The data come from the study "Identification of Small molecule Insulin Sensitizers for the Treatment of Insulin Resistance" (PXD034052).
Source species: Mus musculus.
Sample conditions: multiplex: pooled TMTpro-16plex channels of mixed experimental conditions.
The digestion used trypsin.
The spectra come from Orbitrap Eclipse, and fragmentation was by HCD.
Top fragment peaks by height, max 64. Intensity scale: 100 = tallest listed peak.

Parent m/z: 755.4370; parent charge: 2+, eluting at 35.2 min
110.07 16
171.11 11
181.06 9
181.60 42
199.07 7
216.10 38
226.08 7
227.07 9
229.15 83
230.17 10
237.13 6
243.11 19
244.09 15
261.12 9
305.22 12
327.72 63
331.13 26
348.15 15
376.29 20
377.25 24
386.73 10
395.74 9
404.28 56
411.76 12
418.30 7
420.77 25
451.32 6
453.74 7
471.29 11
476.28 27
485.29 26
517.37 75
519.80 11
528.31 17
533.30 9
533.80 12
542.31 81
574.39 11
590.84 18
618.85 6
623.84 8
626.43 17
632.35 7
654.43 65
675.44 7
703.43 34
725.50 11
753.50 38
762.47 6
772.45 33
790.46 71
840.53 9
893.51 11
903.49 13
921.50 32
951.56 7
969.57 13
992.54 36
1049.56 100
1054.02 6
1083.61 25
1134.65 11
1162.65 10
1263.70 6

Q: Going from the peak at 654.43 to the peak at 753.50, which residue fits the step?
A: The interval measures 99.07 and matches valine (V), residue mass 99.07.

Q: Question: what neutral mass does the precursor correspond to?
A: The expression (m/z − 1.00728) × 2 evaluates to 1508.859 Da.

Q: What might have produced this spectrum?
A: [TMTpro]-VLHVSENPTPL (99%)

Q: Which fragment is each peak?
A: 110.07 immonium H; 216.10 internal EN-CO; 226.08 internal EN-H2O; 229.15 y2; 237.13 internal HV; 244.09 internal EN; 305.22 cleaved tag; 331.13 internal SEN; 376.29 a1; 404.28 b1; 411.76 b5-H2O(2+); 420.77 b5(2+); 476.28 b6-H2O(2+); 485.29 b6(2+); 517.37 b2; 533.30 b7-H2O(2+); 533.80 b7-NH3(2+); 542.31 b7(2+); 590.84 b8(2+); 626.43 a3; 632.35 b9-H2O(2+); 654.43 b3; 725.50 a4; 753.50 b4; 840.53 b5; 951.56 b6-H2O; 969.57 b6; 1083.61 b7; 1162.65 b8-H2O; 1263.70 b9-H2O